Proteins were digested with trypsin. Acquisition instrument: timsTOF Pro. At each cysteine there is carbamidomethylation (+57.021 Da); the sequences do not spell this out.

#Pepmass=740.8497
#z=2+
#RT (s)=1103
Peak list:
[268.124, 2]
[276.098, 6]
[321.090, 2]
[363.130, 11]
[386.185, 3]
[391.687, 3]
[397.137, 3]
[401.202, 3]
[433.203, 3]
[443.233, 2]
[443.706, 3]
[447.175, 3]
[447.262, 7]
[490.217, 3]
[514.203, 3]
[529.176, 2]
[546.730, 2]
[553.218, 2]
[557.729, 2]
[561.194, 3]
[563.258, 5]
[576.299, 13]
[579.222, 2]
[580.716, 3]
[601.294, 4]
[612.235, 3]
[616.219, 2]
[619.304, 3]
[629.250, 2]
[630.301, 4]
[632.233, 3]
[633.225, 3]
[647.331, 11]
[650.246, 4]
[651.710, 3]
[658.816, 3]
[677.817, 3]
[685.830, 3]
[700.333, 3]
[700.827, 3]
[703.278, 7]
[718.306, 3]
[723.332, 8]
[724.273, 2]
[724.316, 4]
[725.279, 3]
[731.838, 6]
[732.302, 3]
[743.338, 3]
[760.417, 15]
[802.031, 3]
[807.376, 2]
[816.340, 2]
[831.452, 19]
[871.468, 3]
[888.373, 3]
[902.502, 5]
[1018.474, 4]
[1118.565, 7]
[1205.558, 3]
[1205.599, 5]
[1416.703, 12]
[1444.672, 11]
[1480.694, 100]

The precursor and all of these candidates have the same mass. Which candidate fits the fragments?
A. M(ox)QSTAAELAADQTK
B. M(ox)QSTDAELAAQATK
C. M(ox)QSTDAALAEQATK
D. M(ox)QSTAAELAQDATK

Answer: C
Match counts for b and y ions: 4 for A, 8 for B, 11 for C and 4 for D.

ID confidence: confident, 99%
Ion assignments: 276.098 is b2, 363.130 is b3, 443.233 is y9-17^2+, 447.262 is y4, 561.194 is b5-18, 576.299 is y5, 630.301 is y6-17, 632.233 is b6-18, 633.225 is b6-17, 647.331 is y6, 650.246 is b6, 658.816 is y13-17^2+, 703.278 is b7-18, 731.838 is prec-18^2+, 760.417 is y7, 816.340 is b8-18, 831.452 is y8, 888.373 is b9-17, 902.502 is y9, 1118.565 is y11, 1205.599 is y12, 1480.694 is prec